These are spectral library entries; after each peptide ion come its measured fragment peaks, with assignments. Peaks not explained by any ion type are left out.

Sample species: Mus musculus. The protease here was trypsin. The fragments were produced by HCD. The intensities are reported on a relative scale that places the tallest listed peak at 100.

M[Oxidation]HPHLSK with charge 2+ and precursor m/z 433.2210
{147.113, 12} = y1;{207.124, 3} = internal HP-CO;{216.134, 7} = y2-H2O;{221.103, 60} = b2-CH4SO;
{234.145, 23} = y2;{235.119, 33} = internal HP;{251.150, 3} = internal HL;{257.107, 13} = a2;
{260.110, 2} = b4^2;{267.091, 5} = b2-H2O;{285.102, 37} = b2;{316.652, 3} = b5^2;
{347.229, 16} = y3;{348.203, 12} = internal PHL;{351.163, 2} = b6-H2O^2;{359.704, 6} = y6^2;
{360.169, 5} = b6^2;{382.157, 2} = b3;{401.222, 31} = parent-CH4SO^2;{424.216, 6} = parent-H2O^2;
{435.235, 9} = internal PHLS;{455.215, 4} = b4-CH4SO;{466.278, 2} = y4-H2O;{484.288, 11} = y4;
{491.219, 4} = a4;{519.214, 17} = b4;{563.330, 12} = y5-H2O;{568.300, 4} = b5-CH4SO;
{581.341, 100} = y5;{604.303, 8} = a5;{632.298, 8} = b5;{655.331, 3} = b6-CH4SO;
{700.390, 3} = y6-H2O;{701.319, 4} = b6-H2O;{718.400, 4} = y6;{719.329, 5} = b6
Confidence in the match: firm, 99%

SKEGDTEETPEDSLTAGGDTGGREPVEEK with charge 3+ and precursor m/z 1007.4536
{147.113, 14} = y1;{216.134, 43} = b2;{258.145, 15} = y2-H2O;{276.155, 29} = y2;
{327.167, 10} = b3-H2O;{342.130, 33} = internal PED;{345.177, 24} = b3;{387.188, 14} = y3-H2O;
{429.161, 12} = internal PEDS;{443.176, 10} = internal TPED;{517.226, 15} = b5;{551.283, 11} = y10^2;
{601.319, 33} = y5;{701.334, 14} = y14^2;{747.310, 10} = b7;{851.914, 12} = y17^2;
{949.416, 9} = a9;{959.405, 11} = b9-H2O;{960.396, 8} = b19^2;{977.405, 38} = b9;
{1000.508, 13} = y9;{1001.781, 39} = parent-NH3^3;{1022.476, 83} = y20^2;{1073.001, 13} = y21^2;
{1101.554, 39} = y10;{1137.519, 10} = y22^2;{1252.566, 29} = y24^2;{1273.596, 28} = y12;
{1318.528, 14} = b12;{1330.623, 100} = y13;{1338.589, 9} = y26^2;{1401.664, 60} = y14;
{1403.106, 10} = y27^2;{1405.570, 12} = b13;{1502.700, 48} = y15;{1672.721, 9} = b16-H2O
Confidence in the match: firm, 99%

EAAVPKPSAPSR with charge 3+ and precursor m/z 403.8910
{141.066, 11} = internal SA-H2O;{159.076, 9} = internal SA;{173.092, 7} = a2;{175.119, 8} = y1;
{180.106, 4} = y3^2;{183.076, 4} = b2-H2O;{197.128, 3} = internal VP;{201.087, 3} = b2;
{226.155, 30} = internal PK;{254.114, 3} = b3-H2O;{262.151, 2} = y2;{307.666, 13} = y6^2;
{342.178, 3} = y3-NH3;{359.203, 11} = y3;{363.200, 2} = y7-NH3^2;{371.714, 7} = y7^2;
{420.240, 12} = y8^2;{430.240, 3} = y4;{469.775, 4} = y9^2;{481.278, 2} = internal PKPSA;
{517.273, 7} = y5;{596.315, 3} = y6-H2O;{597.299, 2} = y6-NH3;{614.325, 100} = y6;
{742.421, 3} = y7;{839.473, 6} = y8
Confidence in the match: firm, 99%